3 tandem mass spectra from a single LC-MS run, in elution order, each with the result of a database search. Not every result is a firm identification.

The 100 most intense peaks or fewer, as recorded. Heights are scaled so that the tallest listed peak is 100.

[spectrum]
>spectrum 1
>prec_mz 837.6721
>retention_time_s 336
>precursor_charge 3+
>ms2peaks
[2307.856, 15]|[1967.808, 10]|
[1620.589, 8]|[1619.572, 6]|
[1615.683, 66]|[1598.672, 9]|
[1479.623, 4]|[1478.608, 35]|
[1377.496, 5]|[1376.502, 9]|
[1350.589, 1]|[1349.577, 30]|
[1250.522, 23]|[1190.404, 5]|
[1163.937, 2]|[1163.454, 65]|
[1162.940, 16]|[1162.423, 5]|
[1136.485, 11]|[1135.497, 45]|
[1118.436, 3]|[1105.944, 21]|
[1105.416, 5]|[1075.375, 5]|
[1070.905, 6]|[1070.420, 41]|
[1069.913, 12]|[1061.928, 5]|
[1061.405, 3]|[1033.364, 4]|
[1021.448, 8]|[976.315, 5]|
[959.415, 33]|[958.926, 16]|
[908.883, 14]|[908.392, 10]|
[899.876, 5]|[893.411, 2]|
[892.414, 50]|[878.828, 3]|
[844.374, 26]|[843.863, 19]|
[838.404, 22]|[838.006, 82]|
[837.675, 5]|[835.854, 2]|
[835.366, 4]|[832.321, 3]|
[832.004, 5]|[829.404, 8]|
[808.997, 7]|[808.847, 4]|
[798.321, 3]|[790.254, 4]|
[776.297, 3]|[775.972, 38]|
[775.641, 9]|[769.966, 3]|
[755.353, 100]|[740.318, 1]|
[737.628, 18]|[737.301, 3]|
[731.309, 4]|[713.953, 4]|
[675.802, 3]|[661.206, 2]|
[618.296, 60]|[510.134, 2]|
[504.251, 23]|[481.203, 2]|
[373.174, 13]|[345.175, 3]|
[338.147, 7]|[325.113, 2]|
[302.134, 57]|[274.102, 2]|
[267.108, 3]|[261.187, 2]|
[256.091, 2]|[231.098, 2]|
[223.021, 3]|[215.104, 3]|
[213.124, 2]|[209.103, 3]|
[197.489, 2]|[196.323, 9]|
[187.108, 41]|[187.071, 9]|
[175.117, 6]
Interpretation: SVDAC[Cysteinyl]TEAHEVDNEHHNGANSR
How sure: 0.90
Backbone bonds with an ion: 17 of 21; Protein match: STI1 domain-containing protein (SMACR_01394, A0A8S8ZUE7); Location: 471-492; Measured neutral mass: 2509.994 Da
Peak annotations:
y1: 175.117
internal DA: 187.071
b2: 187.108
internal AH: 209.103
internal TE: 231.098
internal HE: 267.108
b3: 302.134
internal EAH: 338.147
a4: 345.175
b4: 373.174
internal HEVD: 481.203
y5: 504.251
internal DAC[Cysteinyl]T: 510.134
y6: 618.296
y13-NH3++: 731.309
y7: 755.353
y20+++: 775.641
p-NH3+++: 832.004
y15-NH3++: 835.366
p+++: 837.675
y15++: 843.863
b15++: 878.828
y8: 892.414
y8 M+1: 893.411
y16-NH3++: 899.876
y16++: 908.392
y17++: 958.926
y9: 1021.448
b9: 1033.364
y18-NH3++: 1061.405
y18++: 1069.913
y19++: 1105.416
y10: 1135.497
b10: 1162.423
y20++: 1162.940
y11: 1250.522
y12: 1349.577
y12 M+1: 1350.589
b12: 1376.502
b12 M+1: 1377.496
y13: 1478.608
y13 M+1: 1479.623
y14-NH3: 1598.672
y14: 1615.683
b14: 1619.572
y20-NH3: 2307.856

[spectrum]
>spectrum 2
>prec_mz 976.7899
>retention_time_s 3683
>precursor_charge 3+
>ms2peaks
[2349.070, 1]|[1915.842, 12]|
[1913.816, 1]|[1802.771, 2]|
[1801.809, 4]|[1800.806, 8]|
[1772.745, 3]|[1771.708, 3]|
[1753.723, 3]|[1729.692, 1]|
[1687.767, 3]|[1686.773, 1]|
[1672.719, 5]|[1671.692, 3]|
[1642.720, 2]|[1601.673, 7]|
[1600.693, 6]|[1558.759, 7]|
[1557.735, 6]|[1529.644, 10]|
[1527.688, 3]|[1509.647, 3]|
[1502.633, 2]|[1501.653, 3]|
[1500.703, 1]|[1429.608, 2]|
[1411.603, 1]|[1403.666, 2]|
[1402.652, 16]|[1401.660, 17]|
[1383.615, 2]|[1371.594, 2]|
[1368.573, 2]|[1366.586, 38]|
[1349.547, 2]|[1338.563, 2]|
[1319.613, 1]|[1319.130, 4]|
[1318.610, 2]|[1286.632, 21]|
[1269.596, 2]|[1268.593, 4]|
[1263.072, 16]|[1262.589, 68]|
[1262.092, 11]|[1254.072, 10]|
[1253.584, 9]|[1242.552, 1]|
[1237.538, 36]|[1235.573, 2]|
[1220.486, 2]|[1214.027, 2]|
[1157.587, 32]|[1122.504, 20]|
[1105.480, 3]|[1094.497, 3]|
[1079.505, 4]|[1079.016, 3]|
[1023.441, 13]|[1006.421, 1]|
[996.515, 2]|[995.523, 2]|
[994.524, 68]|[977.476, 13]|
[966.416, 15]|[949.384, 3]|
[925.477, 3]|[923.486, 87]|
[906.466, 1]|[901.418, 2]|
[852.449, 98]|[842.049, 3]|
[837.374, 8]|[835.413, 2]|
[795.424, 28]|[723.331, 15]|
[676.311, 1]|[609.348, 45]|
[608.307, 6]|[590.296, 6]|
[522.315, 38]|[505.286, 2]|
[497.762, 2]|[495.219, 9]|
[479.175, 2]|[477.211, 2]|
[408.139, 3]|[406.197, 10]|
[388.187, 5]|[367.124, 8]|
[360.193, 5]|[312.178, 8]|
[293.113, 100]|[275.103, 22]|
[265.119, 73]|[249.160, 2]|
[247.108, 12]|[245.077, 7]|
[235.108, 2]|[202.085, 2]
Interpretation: EYIPDGD[Dehydrated]KLDNEGVDEYAAGWSPLHR
How sure: 0.45
Also possible: EYIPD[Dehydrated]GDKLDNEGVDEYAAGWSPLHR (confidence 0.40)
These differ only in where the modification sits.
Measured neutral mass: 2927.348 Da
Peak annotations, taking the likeliest candidate:
internal YA: 235.108
internal DE: 245.077
a2: 265.119
b2-H2O: 275.103
b2: 293.113
y2: 312.178
internal PDGD[Dehydrated]: 367.124
b3-H2O: 388.187
b3: 406.197
internal DEY: 408.139
internal DEYA: 479.175
internal PDGD[Dehydrated]K: 495.219
y9++: 497.762
y4-NH3: 505.286
y4: 522.315
internal PDGD[Dehydrated]KL: 608.307
y5: 609.348
y6: 795.424
y7-NH3: 835.413
y7: 852.449
y8-NH3: 906.466
y8: 923.486
y9: 994.524
y9 M+1: 995.523
y19++: 1079.016
y10: 1157.587
b11: 1242.552
y23-NH3++: 1253.584
y23++: 1262.092
y11-H2O: 1268.593
y11-H2O M+1: 1269.596
y11: 1286.632
y24++: 1318.610
b12: 1371.594
y12-H2O: 1383.615
y12: 1401.660
y12 M+1: 1402.652
y12 M+2: 1403.666
b13-NH3: 1411.603
y13: 1500.703
b14: 1527.688
y14: 1557.735
b15: 1642.720
y15: 1686.773
b16-H2O: 1753.723
y16: 1800.806
y16 M+1: 1801.809
y17: 1915.842

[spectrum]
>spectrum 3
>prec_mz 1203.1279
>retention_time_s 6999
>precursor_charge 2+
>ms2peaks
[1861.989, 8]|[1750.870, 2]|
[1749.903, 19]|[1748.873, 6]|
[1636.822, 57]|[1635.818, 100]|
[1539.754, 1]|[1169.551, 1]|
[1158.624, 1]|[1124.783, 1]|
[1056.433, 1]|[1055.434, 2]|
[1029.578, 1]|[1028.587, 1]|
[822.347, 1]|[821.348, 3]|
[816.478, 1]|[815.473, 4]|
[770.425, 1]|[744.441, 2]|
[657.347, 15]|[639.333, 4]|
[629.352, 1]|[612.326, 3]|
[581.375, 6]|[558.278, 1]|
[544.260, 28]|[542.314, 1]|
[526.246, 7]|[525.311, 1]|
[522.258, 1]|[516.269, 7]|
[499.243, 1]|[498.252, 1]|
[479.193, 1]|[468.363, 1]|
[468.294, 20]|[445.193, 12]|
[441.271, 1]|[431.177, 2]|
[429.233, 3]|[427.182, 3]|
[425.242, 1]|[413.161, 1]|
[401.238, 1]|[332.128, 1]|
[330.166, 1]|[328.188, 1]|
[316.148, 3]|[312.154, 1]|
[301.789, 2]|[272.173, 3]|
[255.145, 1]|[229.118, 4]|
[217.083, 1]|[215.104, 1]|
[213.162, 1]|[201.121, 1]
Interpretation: DLTDVIIP[Oxidation]AM[Oxidation]FENVAYIPVPR
How sure: 0.70
Measured neutral mass: 2404.241 Da
Peak annotations:
a2: 201.121
internal VI: 213.162
internal DV: 215.104
internal TD: 217.083
b2: 229.118
y2-NH3: 255.145
y2: 272.173
b3-H2O: 312.154
internal TDV: 316.148
internal DVI: 328.188
b3: 330.166
internal P[Oxidation]AM[Oxidation]: 332.128
b4-H2O: 427.182
internal LTDV: 429.233
internal DVII: 441.271
b4: 445.193
y4: 468.294
internal P[Oxidation]AM[Oxidation]F: 479.193
a5: 516.269
b5-H2O: 526.246
b5: 544.260
y5: 581.375
a6: 629.352
b6-H2O: 639.333
b6: 657.347
y6: 744.441
b7: 770.425
y7: 815.473
y7 M+1: 816.478
y9: 1028.587
y14: 1635.818
y14 M+1: 1636.822
y16: 1861.989

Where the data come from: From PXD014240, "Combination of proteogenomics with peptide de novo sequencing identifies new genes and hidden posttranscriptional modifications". Taxon: Sordaria macrospora. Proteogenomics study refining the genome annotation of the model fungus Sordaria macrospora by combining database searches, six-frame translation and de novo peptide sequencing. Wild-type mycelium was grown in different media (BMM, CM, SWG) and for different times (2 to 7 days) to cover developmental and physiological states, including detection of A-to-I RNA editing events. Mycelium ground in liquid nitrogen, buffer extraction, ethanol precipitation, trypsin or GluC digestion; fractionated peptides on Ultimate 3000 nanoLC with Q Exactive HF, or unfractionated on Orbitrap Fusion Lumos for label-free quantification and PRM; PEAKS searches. Sample details: strain: R19027 (wild type); genotype: wild type; genome: PRJNA391581; material: mycelium; time: 7 days; medium: BMM liquid medium; method: trypsin digestion, pH 8. The digesting enzyme was trypsin.